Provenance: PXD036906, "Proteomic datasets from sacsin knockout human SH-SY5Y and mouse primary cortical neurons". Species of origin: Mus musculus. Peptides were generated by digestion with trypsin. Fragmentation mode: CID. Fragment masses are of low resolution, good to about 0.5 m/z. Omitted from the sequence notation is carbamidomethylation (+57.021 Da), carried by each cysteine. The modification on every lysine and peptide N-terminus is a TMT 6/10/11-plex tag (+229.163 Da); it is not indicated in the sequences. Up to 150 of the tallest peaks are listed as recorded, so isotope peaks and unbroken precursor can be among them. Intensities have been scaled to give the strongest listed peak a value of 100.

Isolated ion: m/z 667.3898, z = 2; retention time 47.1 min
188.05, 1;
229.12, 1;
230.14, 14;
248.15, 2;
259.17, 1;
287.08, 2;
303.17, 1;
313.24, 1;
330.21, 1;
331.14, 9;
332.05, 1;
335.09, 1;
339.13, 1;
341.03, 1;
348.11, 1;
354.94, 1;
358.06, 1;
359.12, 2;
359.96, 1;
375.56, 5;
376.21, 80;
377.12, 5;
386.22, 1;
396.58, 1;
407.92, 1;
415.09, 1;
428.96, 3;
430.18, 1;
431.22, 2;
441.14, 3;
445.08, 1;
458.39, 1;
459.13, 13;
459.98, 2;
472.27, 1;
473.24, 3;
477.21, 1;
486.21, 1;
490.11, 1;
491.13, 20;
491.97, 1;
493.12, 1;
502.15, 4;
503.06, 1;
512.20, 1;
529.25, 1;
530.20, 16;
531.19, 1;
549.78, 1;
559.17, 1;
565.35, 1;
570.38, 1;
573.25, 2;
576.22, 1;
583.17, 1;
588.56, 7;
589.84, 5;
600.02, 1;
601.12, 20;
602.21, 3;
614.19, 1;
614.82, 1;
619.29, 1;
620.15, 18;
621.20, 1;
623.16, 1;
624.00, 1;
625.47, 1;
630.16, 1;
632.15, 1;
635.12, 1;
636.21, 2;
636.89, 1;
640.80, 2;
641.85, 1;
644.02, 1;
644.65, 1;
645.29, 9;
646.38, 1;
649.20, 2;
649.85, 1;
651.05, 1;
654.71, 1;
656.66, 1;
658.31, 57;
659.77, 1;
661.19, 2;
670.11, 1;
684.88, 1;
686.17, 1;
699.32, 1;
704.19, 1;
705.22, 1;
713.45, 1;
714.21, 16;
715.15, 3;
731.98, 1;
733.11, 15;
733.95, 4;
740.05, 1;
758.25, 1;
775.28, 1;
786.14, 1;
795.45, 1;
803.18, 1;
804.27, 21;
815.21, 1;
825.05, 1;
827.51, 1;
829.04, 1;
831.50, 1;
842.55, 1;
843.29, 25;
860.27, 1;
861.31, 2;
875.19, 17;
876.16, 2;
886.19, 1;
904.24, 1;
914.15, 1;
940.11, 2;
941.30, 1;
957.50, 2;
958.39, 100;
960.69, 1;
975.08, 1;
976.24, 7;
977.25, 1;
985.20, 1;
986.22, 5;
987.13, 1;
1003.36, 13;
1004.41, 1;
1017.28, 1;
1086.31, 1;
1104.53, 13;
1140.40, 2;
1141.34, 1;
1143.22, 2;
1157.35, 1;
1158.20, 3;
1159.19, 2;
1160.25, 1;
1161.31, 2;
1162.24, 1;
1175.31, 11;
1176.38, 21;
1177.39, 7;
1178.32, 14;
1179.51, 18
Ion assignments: 331.14 b1, 376.21 y1, 377.12 y1 isotope, 441.14 b2-H2O, 459.13 b2, 459.98 b2 isotope, 473.24 y2-H2O, 491.13 y2, 491.97 y2 isotope, 530.20 b3, 531.19 b3 isotope, 601.12 b4, 620.15 y3, 621.20 y3 isotope, 658.31 prec-H2O^2+, 714.21 b5, 733.11 y4, 733.95 y4 isotope, 804.27 y5, 843.29 b6, 875.19 y6, 876.16 y6 isotope, 958.39 b7, 1003.36 y7, 1004.41 y7 isotope
Candidate: TQAALEDK, probability 99%
Calculated mass: 1332.7655 Da
Precursor mass error: -0.3 ppm
Bonds covered: 7 of 7
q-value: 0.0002
Taxon: Mus musculus
Precursor neutral mass: 1332.765 Da
Residues whose order the peaks leave open: none